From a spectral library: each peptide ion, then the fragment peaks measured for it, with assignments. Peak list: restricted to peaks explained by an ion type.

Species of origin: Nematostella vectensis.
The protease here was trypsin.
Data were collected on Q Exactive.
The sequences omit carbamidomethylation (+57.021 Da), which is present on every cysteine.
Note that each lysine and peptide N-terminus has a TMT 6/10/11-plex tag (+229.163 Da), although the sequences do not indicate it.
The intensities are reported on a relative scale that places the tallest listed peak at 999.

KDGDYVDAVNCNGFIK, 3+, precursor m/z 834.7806
120.081 48 immonium F
133.043 47 immonium C(cam)
230.169 295 cleaved tag
275.080 71 internal-NC
285.154 20 internal-AVN
332.101 24 internal-CNG
376.274 472 y1+
446.143 18 internal-NCNG
489.358 270 y2+
559.431 18 a1+
587.426 36 b1+
636.426 80 y3+
693.446 173 y4+
702.452 239 b2+
790.463 23 y5-NH3+
807.489 94 y5+
874.500 631 b4+
967.520 64 y6+
1009.568 50 a5+
1037.564 192 b5+
1081.562 94 y7+
1108.637 78 a6+
1136.631 121 b6+
1233.647 26 b7-H2O+
1251.657 999 b7+
1294.700 37 a8+
1322.694 494 b8+
1393.767 45 a9+
1421.761 129 b9+
1535.804 81 b10+
Assignment confidence: 0.99

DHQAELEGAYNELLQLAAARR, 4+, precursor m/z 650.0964
101.071 290 immonium Q
102.055 119 immonium E
110.071 78 immonium H
112.087 64 immonium R-NH3
136.075 234 immonium Y
175.118 233 y1+
187.070 34 internal-EG
200.102 33 internal-QA
215.138 82 internal-EL-CO
230.169 68 cleaved tag
243.133 54 internal-EL
244.092 49 internal-NE
278.112 36 internal-YN
296.654 31 b3-H2O++
300.154 27 internal-LEG
345.196 163 b1+
393.237 32 y7++
407.155 27 internal-YNE
454.260 206 a2+
482.254 562 b2+
527.301 94 y5-NH3+
582.318 163 a3+
610.312 999 b3+
640.385 60 y6-NH3+
653.355 61 a4+
663.335 38 b4-H2O+
681.349 748 b4+
768.445 84 y7-NH3+
782.396 214 a5+
793.364 123 b5-NH3+
810.392 759 b5+
881.527 63 y8-NH3+
898.553 51 y8+
923.476 134 b6+
994.610 37 y9-NH3+
1011.641 99 y9+
1109.535 99 b8+
1140.685 49 y10+
1237.689 29 y11-NH3+
1254.721 98 y11+
1417.782 120 y12+
1488.827 88 y13+
1545.843 488 y14+
1656.870 93 y15-H2O+
1674.885 284 y15+
1787.970 220 y16+
1898.988 39 y17-H2O+
1917.013 95 y17+
1988.034 64 y18+
Assignment confidence: 0.99

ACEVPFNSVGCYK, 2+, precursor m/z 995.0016
120.081 55 immonium F
133.043 47 immonium C(cam)
136.075 42 immonium Y
230.169 896 cleaved tag
273.211 121 a1+
301.206 191 b1+
359.170 51 internal-PFN
376.274 262 y1+
433.242 73 a2+
461.237 171 b2+
539.337 145 y2+
562.284 305 a3+
590.278 999 b3+
661.351 240 a4+
689.347 544 b4+
699.368 87 y3+
756.388 310 y4+
855.456 87 y5+
933.462 36 b6+
942.489 113 y6+
986.491 44 parent-NH3++
1047.506 42 b7+
1056.530 77 y7+
1134.541 48 b8+
1203.594 35 y8+
1300.651 382 y9+
1399.717 37 y10+
Assignment confidence: 0.99

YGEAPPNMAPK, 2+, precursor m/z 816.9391
136.075 65 immonium Y
230.169 999 cleaved tag
309.154 49 internal-PPN
365.237 81 a1+
376.274 154 y1+
393.232 122 b1+
440.195 61 internal-PPNM
450.254 58 b2+
473.327 757 y2+
511.232 107 internal-PPNMA
544.364 119 y3+
551.301 88 a3+
579.295 441 b3+
622.337 84 a4+
650.333 388 b4+
675.404 51 y4+
747.384 85 b5+
826.423 62 b6-H2O+
886.500 80 y6+
958.478 57 b7+
983.551 266 y7+
1089.524 46 b8+
1160.555 48 b9+
Assignment confidence: 0.90

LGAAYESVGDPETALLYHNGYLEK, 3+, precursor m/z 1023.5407
110.071 541 immonium H
136.075 137 immonium Y
199.107 88 internal-PE-CO
227.102 296 internal-PE
230.169 591 cleaved tag
252.108 126 internal-HN
273.134 57 internal-YH-CO
301.128 118 internal-YH
310.138 522 internal-PET-H2O
315.258 80 a1+
328.149 204 internal-PET
343.253 151 b1+
376.274 409 y1+
399.185 103 internal-PETA
400.274 89 b2+
471.311 155 b3+
505.316 258 y2+
512.270 84 internal-PETAL
542.348 240 b4+
618.400 258 y3+
705.410 180 b5+
781.464 98 y4+
834.453 298 b6+
838.484 405 y5+
903.474 138 b7-H2O+
921.485 282 b7+
935.502 79 y6-NH3+
952.527 485 y6+
1002.542 63 b8-H2O+
1020.552 242 b8+
1072.560 100 y7-NH3+
1077.574 132 b9+
1089.585 529 y7+
1174.588 72 b10-H2O+
1192.601 999 b10+
1252.649 312 y8+
1289.654 49 b11+
1365.731 150 y9+
1418.691 66 b12+
1478.813 61 y10+
1501.730 59 b13-H2O+
1519.738 71 b13+
1572.768 125 b14-H2O+
1590.783 77 b14+
1876.993 79 y14+
Assignment confidence: 0.99

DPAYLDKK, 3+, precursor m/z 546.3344
136.075 125 immonium Y
141.102 33 internal-PA-CO
169.096 71 internal-PA
230.169 650 cleaved tag
332.159 52 internal-PAY
345.196 898 b1+
376.274 175 y1+
442.248 29 b2+
485.291 24 a3+
560.270 27 internal-PAYLD
648.352 32 a4+
676.347 79 b4+
733.531 655 y2+
789.431 33 b5+
848.557 94 y3+
904.458 195 b6+
961.641 91 y4+
1124.704 138 y5+
1195.741 51 y6+
1261.712 22 b7+
1292.793 999 y7+
Assignment confidence: 0.99